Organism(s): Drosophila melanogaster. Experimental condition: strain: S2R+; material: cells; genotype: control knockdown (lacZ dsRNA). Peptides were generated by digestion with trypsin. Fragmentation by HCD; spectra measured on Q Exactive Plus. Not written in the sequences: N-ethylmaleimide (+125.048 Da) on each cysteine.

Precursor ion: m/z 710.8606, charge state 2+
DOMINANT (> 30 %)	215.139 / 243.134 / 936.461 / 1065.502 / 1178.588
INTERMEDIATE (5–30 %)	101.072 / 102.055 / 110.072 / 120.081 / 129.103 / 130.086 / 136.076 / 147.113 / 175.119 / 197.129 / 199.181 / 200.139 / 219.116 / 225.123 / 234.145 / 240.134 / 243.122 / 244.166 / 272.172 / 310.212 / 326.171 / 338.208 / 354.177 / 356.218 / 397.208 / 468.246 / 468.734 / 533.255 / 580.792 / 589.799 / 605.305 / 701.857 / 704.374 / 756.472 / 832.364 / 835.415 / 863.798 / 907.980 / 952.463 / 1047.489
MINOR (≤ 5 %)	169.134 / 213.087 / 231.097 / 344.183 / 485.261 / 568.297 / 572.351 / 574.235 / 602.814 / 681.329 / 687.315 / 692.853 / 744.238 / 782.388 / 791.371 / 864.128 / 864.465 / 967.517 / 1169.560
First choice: EIIETMVHAYSK
Match probability: 99%
Modifications: none
Mass error: -0.1 ppm
Share of listed intensity explained: 78%
Cleavages seen: 10 of 11
Protein: Protein argonaute-1 (AGO1, Q32KD4)
Residues whose order the peaks leave open: E1-I2
Matched peaks: 215.14 -> a2+; 243.13 -> b2+; 1065.50 -> y9+; 936.46 -> y8+; 1178.59 -> y10+; 701.86 -> parent-H2O++; 129.10 -> y1-H2O+; 605.31 -> y5+; 589.80 -> y10++; 835.42 -> y7+; 136.08 -> Y immonium; 147.11 -> y1+; 704.37 -> y6+; 234.15 -> y2+; 468.25 -> y4+; 338.21 -> b3-H2O+; 110.07 -> H immonium; 1047.49 -> y9-H2O+; 397.21 -> y3+; 356.22 -> b3+; 225.12 -> b2-H2O+; 468.73 -> y8++; 130.09 -> y1-NH3+; 102.06 -> a1+; 326.17 -> int(IET-H2O); 580.79 -> y10-H2O++; 533.26 -> y9++; 344.18 -> int(IET); 568.30 -> b5-H2O+; 213.09 -> int(ET-H2O); 1169.56 -> b10-H2O+; 485.26 -> b4+; 231.10 -> int(ET)